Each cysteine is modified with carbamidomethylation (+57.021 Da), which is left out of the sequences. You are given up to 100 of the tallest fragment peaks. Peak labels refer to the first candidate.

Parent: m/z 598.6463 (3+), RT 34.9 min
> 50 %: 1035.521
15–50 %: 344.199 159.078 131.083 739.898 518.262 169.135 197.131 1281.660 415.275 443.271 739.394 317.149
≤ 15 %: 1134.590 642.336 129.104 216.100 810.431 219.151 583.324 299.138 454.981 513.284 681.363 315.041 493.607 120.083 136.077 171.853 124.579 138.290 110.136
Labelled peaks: 1035.52 [y9] | 344.20 [int. PVF] | 159.08 [b2] | 131.08 [a2] | 739.90 [y13(2+) iso1] | 518.26 [y9(2+)] | 169.14 [int. PV-CO] | 197.13 [int. PV] | 1281.66 [y11] | 443.27 [int. PVFV] | 739.39 [y13(2+)] | 317.15 [b4] | 1134.59 [y10] | 642.34 [b7-H2O] | 129.10 [y1-H2O] | 216.10 [b3] | 299.14 [b4-H2O] | 681.36 [y6] | 120.08 [imm(F)] | 136.08 [imm(Y)]
Putative peptide: SAGTPVFVPEQGGYKEK - 90%
Formula: C81H124N20O26
Monoisotopic mass: 1792.8996 Da
Mass error: +9.7 ppm
Share of listed intensity explained: 87%
Bonds covered: 7 of 16
Protein match: TNF receptor-associated factor 3 (TRAF3, Q13114)
Position in protein: 26-42
Precursor neutral mass: 1792.917 Da
Order not fixed by the main ion series: S1-A2, P5-V6, P9-Q11, G12-K17

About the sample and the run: Sample from Homo sapiens. The proteins underwent trypsin digestion. Ion dissociation was performed by HCD.